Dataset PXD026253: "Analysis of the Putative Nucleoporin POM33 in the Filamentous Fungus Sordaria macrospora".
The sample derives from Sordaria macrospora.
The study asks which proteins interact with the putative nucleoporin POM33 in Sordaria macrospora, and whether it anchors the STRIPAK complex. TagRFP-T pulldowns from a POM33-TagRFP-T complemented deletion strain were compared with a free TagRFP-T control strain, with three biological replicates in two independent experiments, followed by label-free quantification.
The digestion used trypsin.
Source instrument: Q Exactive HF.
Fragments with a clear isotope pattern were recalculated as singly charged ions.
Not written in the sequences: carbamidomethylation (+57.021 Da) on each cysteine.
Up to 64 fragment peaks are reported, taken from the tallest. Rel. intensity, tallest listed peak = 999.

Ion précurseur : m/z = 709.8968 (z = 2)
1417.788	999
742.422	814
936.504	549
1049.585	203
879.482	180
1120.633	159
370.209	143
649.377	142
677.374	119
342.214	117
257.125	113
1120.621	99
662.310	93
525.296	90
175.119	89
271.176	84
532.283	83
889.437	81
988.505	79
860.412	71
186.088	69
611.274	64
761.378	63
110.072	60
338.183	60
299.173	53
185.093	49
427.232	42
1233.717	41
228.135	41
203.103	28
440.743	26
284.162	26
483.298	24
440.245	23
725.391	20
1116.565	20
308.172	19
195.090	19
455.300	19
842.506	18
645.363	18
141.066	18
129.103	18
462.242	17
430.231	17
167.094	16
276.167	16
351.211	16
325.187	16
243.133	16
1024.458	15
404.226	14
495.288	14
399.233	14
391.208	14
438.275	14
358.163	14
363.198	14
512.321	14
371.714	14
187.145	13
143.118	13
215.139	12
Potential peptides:
1. GGAIALGHPLGATGAR | 0.99
PTMs: none; Molecular formula: C61H103N21O18; Theoretical neutral mass: 1417.7790 Da; Precursor mass error: +0.0 ppm; Explained intensity: 58%; Backbone bonds with an ion: 10 of 15; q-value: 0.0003; Measured neutral mass: 1417.779 Da; Residues the ladder does not order: G1-A3, G11-A12, T13-A15
Fragment assignments:
1417.788	999 unknown
742.422	814 y8
936.504	549 y10
1049.585	203 y11
879.482	180 y9
1120.633	159 unknown
370.209	143 b5
649.377	142 a8
677.374	119 b8
342.214	117 a5
257.125	113 unknown
1120.621	99 y12
662.310	93 unknown
525.296	90 y11++
175.119	89 y1
271.176	84 a4
532.283	83 y6
889.437	81 unknown
988.505	79 unknown
860.412	71 unknown
186.088	69 b3
611.274	64 unknown
761.378	63 unknown
110.072	60 imm. H
338.183	60 unknown
299.173	53 b4
185.093	49 unknown
427.232	42 unknown
1233.717	41 y13
228.135	41 unknown
203.103	28 unknown
440.743	26 unknown
284.162	26 unknown
483.298	24 b6
440.245	23 y9++
725.391	20 y8-NH3
1116.565	20 unknown
308.172	19 LGH internal
195.090	19 GH internal
455.300	19 a6
842.506	18 unknown
645.363	18 y7
141.066	18 unknown
129.103	18 unknown
462.242	17 unknown
430.231	17 unknown
167.094	16 GH-CO internal
276.167	16 unknown
351.211	16 unknown
325.187	16 unknown
243.133	16 unknown
1024.458	15 unknown
404.226	14 y4
495.288	14 unknown
399.233	14 unknown
391.208	14 unknown
438.275	14 unknown
358.163	14 unknown
363.198	14 y8-NH3++
512.321	14 unknown
371.714	14 y8++
187.145	13 unknown
143.118	13 unknown
215.139	12 unknown